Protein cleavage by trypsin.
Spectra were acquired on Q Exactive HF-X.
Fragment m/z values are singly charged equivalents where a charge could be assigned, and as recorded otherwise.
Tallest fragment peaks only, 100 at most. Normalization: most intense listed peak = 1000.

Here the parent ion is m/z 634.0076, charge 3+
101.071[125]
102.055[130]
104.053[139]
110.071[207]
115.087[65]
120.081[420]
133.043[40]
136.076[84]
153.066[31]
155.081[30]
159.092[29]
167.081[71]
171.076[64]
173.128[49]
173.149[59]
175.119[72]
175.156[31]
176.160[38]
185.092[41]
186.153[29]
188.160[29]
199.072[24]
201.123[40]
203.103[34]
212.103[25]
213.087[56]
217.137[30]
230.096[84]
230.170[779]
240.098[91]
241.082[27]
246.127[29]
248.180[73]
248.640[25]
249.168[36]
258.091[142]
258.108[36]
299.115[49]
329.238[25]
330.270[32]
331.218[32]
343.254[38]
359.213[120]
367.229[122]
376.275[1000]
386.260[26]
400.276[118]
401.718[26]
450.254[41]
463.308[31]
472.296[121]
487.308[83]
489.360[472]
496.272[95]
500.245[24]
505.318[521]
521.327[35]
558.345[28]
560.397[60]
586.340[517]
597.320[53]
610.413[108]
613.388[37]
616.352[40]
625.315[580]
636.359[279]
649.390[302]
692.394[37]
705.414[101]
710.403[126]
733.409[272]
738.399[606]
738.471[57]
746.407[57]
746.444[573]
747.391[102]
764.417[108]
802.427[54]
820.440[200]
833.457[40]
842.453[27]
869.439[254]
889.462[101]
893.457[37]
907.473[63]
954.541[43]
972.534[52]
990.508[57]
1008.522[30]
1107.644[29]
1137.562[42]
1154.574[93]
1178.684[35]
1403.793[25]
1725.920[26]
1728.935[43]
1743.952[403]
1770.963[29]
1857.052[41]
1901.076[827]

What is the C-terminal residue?
K, lysine.

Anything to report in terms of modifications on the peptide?
Reportable modification: yes; a TMT 6/10/11-plex tag on the N-terminus, carbamidomethylation on C10 and a TMT 6/10/11-plex tag on K12.

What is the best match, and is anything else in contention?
{"[+229.1629]-HEELMLGDPC[+57.0215]LK[+229.1629]": "99%"}

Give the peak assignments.
102.06 → Imm-E
104.05 → Imm-M
110.07 → Imm-H
133.04 → Imm-C(cam)
230.17 → tag ion
248.64 → b2(2+)
367.23 → b1
376.28 → y1
489.36 → y2
496.27 → b2
597.32 → a3
625.32 → b3
649.39 → y3
710.40 → a4
738.40 → b4
746.44 → y4
869.44 → b5
1154.57 → b8

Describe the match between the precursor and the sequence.
m/z (calc) = 634.0073; error = +0.5 ppm.

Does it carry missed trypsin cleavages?
Missed sites: 0.

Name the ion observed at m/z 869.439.
Peak at m/z 869.439, assigned b5: the first 5 residues (HEELM), charge 1+.